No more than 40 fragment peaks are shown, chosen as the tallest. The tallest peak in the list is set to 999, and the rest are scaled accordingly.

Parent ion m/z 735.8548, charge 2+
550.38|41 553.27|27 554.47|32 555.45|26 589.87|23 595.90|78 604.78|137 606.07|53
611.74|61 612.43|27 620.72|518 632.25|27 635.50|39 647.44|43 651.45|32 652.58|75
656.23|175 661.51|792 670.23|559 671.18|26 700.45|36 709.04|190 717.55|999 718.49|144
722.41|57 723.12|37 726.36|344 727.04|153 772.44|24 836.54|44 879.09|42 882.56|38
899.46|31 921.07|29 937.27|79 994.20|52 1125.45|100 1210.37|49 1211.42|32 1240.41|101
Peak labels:
550.38,b5
651.45,b6
722.41,b7
836.54,b8
937.27,b9
1125.45,b11
1240.41,b12
620.72,b12^2
661.51,y13-H2O^2 or b13-H2O^2
670.23,y13^2 or b13^2
726.36,parent-H2O^2
Call: MPAHITANTGMDVL
Est. probability: 99%
Modifications: none; Chemical formula: C62H103N17O20S2; Monoisotopic mass: 1469.7007 Da; Precursor error: -3.8 ppm; Backbone bonds with an ion: 7 of 13; Species: Acetobacterium wieringae; Measured neutral mass: 1469.695 Da; Peptide ends: one end was not made by the enzyme; Order taken from the database: M1-I5, G10-M11, V13-L14

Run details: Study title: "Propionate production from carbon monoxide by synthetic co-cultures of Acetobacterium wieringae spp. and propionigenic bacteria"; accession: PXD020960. Species in the dataset: Acetobacterium wieringae and Anaerotignum neopropionicum DSM 3847. Recorded for this sample: strain: Acetobacterium wieringae strain JM + Anaerotignum neopropionicum DSM 3847; material: cell pellet; treatment: carbon monoxide with 20 mM acetate; medium: basal medium with 1 mM formate, 0.1 g/L yeast extract, 20 mM acetate, CO/N2/CO2 (50:30:20) headspace; time: day 15; extract: SDS lysate, in-gel trypsin digest; fraction: gel slice 2. Proteins were subjected to digestion with trypsin. For these measurements the instrument was LTQ Orbitrap and fragmentation was done by CID. Expect fragment mass errors of up to 0.5 m/z.